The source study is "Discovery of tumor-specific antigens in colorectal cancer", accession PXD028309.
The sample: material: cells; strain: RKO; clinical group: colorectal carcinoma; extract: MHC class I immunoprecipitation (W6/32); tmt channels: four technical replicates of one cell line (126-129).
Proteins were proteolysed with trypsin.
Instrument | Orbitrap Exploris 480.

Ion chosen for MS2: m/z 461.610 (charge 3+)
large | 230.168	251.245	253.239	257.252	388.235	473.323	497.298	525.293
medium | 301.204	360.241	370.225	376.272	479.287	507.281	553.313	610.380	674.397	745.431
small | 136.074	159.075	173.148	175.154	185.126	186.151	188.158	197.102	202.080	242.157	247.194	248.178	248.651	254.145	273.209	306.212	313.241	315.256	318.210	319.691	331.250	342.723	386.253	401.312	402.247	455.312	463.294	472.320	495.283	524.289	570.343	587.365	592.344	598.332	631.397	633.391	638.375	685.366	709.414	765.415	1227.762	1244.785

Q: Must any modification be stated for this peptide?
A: Modified: yes (a TMT 6/10/11-plex tag on the N-terminus and a TMT 6/10/11-plex tag on K9).

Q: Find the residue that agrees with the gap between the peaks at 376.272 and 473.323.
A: A difference of 97.051 is observed; it matches proline (P), residue mass 97.053.

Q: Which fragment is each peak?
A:
376.27  y1 +K(tmt)
473.32  y2 +P
587.37  y3 +N
674.40  y4 +S
745.43  y5 +A
301.20  b1 +(tmt)-A
388.24  b2 +S
525.29  b3 +H
638.38  b4 +I
319.69  b4²⁺
709.41  b5 +A
455.31  y2-H2O
570.34  y3-NH3
370.23  b2-H2O
507.28  b3-H2O
254.15  b3-H2O²⁺
273.21  a1
360.24  a2
497.30  a3
610.38  a4
159.08  int(AS)
185.13  int(IA)
202.08  int(SN)
230.17  cleaved tag

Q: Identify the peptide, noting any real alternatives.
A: (tmt)-ASHIASNPK(tmt) (confidence 0.99)